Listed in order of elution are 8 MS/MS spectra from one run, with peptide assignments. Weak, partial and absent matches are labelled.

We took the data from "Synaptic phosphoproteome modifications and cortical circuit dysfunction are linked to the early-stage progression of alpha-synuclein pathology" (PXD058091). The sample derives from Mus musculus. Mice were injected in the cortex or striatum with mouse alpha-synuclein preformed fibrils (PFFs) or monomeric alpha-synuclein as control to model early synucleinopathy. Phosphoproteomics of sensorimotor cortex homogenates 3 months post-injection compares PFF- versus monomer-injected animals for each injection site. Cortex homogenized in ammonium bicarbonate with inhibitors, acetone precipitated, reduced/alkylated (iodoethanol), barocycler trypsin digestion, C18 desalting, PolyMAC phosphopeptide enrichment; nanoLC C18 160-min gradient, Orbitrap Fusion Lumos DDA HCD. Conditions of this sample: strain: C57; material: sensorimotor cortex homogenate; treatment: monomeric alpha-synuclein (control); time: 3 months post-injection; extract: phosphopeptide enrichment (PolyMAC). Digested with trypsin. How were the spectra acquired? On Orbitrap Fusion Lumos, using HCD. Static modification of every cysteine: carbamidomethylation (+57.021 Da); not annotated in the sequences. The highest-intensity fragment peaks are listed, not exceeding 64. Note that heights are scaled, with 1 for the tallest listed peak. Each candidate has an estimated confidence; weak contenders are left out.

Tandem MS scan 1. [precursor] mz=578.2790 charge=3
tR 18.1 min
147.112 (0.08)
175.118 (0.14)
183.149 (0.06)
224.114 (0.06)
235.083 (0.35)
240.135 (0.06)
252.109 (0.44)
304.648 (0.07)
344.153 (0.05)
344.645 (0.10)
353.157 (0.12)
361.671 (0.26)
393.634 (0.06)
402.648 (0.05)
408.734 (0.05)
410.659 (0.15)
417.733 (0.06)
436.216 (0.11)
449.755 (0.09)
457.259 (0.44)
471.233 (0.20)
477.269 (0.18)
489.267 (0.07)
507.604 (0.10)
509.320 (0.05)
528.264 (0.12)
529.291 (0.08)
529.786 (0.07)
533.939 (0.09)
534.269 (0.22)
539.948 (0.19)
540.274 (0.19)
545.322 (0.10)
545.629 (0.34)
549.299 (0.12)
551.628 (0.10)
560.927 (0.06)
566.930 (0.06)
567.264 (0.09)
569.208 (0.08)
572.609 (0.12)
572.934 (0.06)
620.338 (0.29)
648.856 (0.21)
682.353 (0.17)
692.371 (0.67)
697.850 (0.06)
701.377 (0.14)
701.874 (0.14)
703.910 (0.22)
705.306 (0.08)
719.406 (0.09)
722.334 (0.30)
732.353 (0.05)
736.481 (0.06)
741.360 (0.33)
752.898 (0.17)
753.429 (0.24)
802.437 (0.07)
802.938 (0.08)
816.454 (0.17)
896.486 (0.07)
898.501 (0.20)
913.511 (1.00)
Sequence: NHSGS(ph)RTPPVALSSSR (likely); NHSGSRT(ph)PPVALSSSR (long shot)
Same sequence; the site is what is uncertain.
Fragment annotation for the first candidate: [(175.118, "y1"), (436.216, "y4"), (549.299, "y5"), (620.338, "y6"), (719.406, "y7"), (816.454, "y8"), (408.734, "y8++"), (913.511, "y9"), (457.259, "y9++"), (697.850, "y13++"), (741.360, "y14++"), (252.109, "b2"), (410.659, "b7++"), (896.486, "y9-NH3"), (648.856, "y13-H3PO4++"), (692.371, "y14-H3PO4++"), (732.353, "y14-H2O++"), (235.083, "b2-NH3"), (722.334, "b7-H3PO4"), (361.671, "b7-H3PO4++"), (224.114, "a2")]

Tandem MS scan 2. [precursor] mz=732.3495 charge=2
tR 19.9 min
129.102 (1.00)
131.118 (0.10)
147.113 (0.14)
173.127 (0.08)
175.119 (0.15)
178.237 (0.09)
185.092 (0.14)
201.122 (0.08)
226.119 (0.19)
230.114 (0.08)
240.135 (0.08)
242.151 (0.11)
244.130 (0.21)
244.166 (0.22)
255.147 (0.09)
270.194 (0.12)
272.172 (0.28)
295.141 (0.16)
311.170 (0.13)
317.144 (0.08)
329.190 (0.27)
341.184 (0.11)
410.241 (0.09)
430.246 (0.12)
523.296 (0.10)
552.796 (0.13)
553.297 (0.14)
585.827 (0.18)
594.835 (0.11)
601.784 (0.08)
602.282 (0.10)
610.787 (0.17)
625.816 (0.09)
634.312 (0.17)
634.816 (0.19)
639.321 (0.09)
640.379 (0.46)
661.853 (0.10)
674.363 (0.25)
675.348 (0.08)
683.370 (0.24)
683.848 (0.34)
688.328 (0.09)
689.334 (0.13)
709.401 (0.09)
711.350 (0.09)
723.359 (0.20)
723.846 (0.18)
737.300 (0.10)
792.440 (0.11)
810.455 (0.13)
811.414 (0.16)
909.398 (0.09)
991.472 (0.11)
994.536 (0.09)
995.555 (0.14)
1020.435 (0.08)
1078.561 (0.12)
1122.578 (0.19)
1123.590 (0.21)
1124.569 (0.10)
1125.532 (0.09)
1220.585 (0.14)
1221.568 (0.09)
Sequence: KDPSQTS(ph)PLGTPR (very likely)
Modifications: phosphorylation on S7; Mass error: +1.9 ppm; Share of listed intensity explained: 23%
Fragment annotation: [(175.119, "y1"), (272.172, "y2"), (430.246, "y4"), (640.379, "y6"), (610.787, "y11++"), (244.130, "b2"), (341.184, "b3"), (255.147, "y2-NH3"), (709.401, "y7-H3PO4"), (810.455, "y8-H3PO4"), (601.784, "y11-H2O++"), (602.282, "y11-NH3++"), (226.119, "b2-H2O"), (317.144, "int SQT")]

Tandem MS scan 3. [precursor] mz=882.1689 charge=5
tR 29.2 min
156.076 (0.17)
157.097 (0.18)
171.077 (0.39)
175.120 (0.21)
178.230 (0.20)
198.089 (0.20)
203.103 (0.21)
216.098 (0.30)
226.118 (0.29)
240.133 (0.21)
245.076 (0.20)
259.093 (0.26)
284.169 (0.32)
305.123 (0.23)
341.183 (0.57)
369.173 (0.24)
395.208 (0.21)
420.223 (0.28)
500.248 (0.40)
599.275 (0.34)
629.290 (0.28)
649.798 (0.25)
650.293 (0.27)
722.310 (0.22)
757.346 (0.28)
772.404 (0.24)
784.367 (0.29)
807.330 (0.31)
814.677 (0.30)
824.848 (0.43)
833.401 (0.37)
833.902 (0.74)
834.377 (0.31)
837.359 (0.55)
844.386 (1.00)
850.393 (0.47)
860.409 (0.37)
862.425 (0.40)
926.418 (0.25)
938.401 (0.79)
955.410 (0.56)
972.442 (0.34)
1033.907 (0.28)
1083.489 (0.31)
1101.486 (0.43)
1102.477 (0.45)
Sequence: QSGLYDGQTHQTVTNCAQDRES(ph)PDGSYTEEQSQESEHK (long shot); QSGLYDGQT(ph)HQTVTNCAQDRESPDGSYTEEQSQESEHK (long shot); QSGLYDGQTHQT(ph)VTNCAQDRESPDGSYTEEQSQESEHK (long shot); QSGLYDGQTHQTVTNCAQDRESPDGS(ph)YTEEQSQESEHK (long shot)
Same sequence; the site is what is uncertain.
Fragment annotation for the first candidate: [(284.169, "y2"), (500.248, "y4"), (629.290, "y5"), (757.346, "y6"), (844.386, "y7"), (972.442, "y8"), (1101.486, "y9"), (216.098, "b2"), (395.208, "y3-H2O"), (955.410, "y8-NH3"), (1083.489, "y9-H2O"), (198.089, "b2-H2O"), (369.173, "b4-NH3"), (599.275, "b11-H2O++"), (649.798, "b12-H2O++"), (650.293, "b12-NH3++")]

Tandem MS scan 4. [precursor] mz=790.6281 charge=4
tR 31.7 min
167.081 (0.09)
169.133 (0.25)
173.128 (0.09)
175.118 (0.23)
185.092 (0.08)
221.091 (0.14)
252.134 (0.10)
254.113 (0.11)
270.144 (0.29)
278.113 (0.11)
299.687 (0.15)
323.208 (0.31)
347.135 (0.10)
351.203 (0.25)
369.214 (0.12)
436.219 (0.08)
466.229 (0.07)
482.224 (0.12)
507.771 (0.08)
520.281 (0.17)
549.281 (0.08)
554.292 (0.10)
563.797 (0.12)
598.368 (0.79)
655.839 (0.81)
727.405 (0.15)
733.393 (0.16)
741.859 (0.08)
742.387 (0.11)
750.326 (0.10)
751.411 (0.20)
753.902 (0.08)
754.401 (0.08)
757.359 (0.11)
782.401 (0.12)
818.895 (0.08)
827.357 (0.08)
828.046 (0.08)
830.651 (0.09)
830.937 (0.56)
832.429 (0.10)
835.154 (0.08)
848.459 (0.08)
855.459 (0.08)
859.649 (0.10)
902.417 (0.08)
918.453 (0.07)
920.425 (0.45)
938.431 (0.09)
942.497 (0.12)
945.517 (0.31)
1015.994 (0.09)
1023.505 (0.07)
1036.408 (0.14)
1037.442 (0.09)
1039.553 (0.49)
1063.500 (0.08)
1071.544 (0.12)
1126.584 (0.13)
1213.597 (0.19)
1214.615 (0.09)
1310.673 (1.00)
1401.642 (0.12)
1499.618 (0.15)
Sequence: YGGSVGSRSS(ph)PPATDPGPVPSSPSQEPPTKR (toss-up); YGGSVGSRS(ph)SPPATDPGPVPSSPSQEPPTKR (long shot); YGGSVGS(ph)RSSPPATDPGPVPSSPSQEPPTKR (long shot); YGGS(ph)VGSRSSPPATDPGPVPSSPSQEPPTKR (long shot)
Same sequence; the site is what is uncertain.
Fragment annotation for the first candidate: [(175.118, "y1"), (598.368, "y5"), (299.687, "y5++"), (727.405, "y6"), (855.459, "y7"), (942.497, "y8"), (1039.553, "y9"), (520.281, "y9++"), (1126.584, "y10"), (563.797, "y10++"), (1310.673, "y12"), (655.839, "y12++"), (753.902, "y14++"), (782.401, "y15++"), (830.937, "y16++"), (554.292, "y16+++"), (1071.544, "y21++"), (221.091, "b2"), (278.113, "b3"), (1499.618, "b15"), (827.357, "b17++"), (347.135, "b4-H2O"), (920.425, "b10-H3PO4"), (1401.642, "b15-H3PO4"), (167.081, "int PS-H2O"), (185.092, "int PS"), (252.134, "int PGP"), (270.144, "int PAT"), (351.203, "int PGPV"), (482.224, "int PPATD"), (754.401, "y14++ 13C")]

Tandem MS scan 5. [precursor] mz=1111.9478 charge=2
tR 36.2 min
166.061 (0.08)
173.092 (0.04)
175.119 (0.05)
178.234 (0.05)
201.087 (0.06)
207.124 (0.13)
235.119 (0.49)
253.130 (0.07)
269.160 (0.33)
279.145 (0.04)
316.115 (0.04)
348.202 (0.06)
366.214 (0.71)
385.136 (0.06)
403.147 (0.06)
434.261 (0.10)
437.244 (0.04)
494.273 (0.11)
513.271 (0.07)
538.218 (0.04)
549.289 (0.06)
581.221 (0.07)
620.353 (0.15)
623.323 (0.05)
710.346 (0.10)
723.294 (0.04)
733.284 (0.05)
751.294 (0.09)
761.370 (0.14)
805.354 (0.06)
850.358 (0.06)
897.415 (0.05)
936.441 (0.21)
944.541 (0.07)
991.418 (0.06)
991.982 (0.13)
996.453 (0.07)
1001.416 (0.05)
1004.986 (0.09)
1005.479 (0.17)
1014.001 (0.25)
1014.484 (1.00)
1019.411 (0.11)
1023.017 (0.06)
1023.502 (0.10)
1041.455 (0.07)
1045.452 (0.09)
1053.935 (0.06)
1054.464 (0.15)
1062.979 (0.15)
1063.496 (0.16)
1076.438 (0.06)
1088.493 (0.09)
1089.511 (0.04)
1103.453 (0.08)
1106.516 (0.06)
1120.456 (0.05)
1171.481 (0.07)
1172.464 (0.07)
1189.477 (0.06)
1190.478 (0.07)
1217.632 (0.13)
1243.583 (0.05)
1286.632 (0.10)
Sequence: AEDSYTSQHTS(ph)PESEGAPHL (near certain)
Modifications: phosphorylation on S11; Mass error: +0.4 ppm; Share of listed intensity explained: 35%
Fragment annotation: [(269.160, "y2"), (366.214, "y3"), (437.244, "y4"), (494.273, "y5"), (623.323, "y6"), (710.346, "y7"), (936.441, "y9"), (1103.453, "y10"), (1076.438, "y19++"), (201.087, "b2"), (316.115, "b3"), (403.147, "b4"), (1019.411, "b9"), (1120.456, "b10"), (348.202, "y3-H2O"), (1005.479, "y10-H3PO4"), (1106.516, "y11-H3PO4"), (1243.583, "y12-H3PO4"), (385.136, "b4-H2O"), (1189.477, "b11-H3PO4"), (173.092, "a2"), (991.418, "a9"), (1190.478, "b11-H3PO4 13C")]

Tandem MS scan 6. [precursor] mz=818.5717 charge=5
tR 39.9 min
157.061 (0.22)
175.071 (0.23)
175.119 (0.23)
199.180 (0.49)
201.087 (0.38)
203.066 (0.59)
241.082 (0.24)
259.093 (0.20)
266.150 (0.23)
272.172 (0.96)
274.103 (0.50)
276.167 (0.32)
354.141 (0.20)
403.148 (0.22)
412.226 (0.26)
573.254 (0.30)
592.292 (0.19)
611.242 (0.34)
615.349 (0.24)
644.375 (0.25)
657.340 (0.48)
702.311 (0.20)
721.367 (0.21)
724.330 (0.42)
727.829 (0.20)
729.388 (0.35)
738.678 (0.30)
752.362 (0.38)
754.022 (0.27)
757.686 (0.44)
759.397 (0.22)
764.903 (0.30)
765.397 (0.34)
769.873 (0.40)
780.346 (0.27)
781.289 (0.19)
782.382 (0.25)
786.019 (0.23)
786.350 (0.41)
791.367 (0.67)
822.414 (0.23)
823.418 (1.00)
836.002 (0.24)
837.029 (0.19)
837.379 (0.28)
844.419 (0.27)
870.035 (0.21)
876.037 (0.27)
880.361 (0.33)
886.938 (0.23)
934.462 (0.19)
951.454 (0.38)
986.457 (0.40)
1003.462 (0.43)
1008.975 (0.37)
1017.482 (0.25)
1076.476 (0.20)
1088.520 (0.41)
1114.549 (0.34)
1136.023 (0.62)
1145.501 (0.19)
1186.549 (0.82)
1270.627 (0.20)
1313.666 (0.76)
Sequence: IISAHGCKVDNSSLTGESEPQTRS(ph)PDCTHDNPLETR (toss-up); IISAHGCKVDNSSLTGESEPQT(ph)RSPDCTHDNPLETR (long shot)
Same sequence; the site is what is uncertain.
Fragment annotation for the first candidate: [(175.119, "y1"), (276.167, "y2"), (615.349, "y5"), (729.388, "y6"), (844.419, "y7"), (727.829, "y12++"), (880.361, "y14-H2O++"), (1003.462, "y17-H3PO4++"), (199.180, "a2")]

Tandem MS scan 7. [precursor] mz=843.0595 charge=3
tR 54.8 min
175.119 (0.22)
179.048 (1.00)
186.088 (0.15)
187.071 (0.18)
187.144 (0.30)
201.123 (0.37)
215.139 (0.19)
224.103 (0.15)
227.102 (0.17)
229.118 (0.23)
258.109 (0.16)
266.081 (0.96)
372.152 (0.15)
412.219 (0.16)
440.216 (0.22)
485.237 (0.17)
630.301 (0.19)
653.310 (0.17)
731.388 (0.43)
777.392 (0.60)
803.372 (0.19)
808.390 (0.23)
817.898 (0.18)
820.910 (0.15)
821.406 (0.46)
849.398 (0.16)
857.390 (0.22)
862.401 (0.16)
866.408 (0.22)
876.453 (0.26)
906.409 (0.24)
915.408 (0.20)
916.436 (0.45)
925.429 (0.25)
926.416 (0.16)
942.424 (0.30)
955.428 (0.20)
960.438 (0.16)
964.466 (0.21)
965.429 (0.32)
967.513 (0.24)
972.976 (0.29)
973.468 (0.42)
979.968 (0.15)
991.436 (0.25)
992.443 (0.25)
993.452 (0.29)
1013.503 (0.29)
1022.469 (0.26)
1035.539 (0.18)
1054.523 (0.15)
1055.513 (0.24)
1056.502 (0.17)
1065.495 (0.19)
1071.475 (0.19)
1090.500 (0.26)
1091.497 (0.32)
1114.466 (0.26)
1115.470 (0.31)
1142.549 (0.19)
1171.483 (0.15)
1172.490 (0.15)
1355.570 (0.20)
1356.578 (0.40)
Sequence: ADANLLTDTGTESSPRS(ph)PVCSLR (toss-up); ADANLLTDTGTESS(ph)PRSPVCSLR (long shot); ADANLLTDTGTES(ph)SPRSPVCSLR (long shot)
Same sequence; the site is what is uncertain.
Fragment annotation for the first candidate: [(175.119, "y1"), (731.388, "y6"), (857.390, "y15++"), (965.429, "y17++"), (187.071, "b2"), (258.109, "b3"), (372.152, "b4"), (485.237, "b5"), (808.390, "y15-H3PO4++"), (916.436, "y17-H3PO4++"), (972.976, "y18-H3PO4++"), (955.428, "b10-NH3"), (1055.513, "b11-H2O")]

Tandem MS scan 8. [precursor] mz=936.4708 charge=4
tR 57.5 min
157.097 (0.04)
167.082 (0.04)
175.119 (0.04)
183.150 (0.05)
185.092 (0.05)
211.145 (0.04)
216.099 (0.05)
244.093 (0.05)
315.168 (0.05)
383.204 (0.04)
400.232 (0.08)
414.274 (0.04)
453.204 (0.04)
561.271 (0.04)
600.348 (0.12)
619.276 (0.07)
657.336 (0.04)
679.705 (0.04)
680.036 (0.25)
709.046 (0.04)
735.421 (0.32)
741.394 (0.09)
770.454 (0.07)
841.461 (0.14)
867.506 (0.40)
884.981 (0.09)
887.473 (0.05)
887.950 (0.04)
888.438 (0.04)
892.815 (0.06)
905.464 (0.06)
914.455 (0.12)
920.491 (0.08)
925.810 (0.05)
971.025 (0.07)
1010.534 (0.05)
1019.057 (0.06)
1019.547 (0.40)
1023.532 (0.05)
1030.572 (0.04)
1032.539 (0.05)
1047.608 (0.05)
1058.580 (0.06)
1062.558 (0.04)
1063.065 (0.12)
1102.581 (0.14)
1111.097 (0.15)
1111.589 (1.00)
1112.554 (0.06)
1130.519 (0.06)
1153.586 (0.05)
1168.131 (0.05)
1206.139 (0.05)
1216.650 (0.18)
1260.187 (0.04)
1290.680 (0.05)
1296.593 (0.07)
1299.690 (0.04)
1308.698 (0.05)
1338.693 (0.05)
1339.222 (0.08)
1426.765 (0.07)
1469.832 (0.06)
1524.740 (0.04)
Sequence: GEGVSQVGPGTPPAPES(ph)PRKPISGVQGNDPGISLPQR (toss-up); GEGVS(ph)QVGPGTPPAPESPRKPISGVQGNDPGISLPQR (long shot); GEGVSQVGPGT(ph)PPAPESPRKPISGVQGNDPGISLPQR (long shot)
Same sequence; the site is what is uncertain.
Fragment annotation for the first candidate: [(175.119, "y1"), (400.232, "y3"), (600.348, "y5"), (770.454, "y7"), (867.506, "y8"), (1058.580, "y20++"), (244.093, "b3"), (383.204, "y3-NH3"), (1206.139, "y23-H3PO4++"), (216.099, "a3")]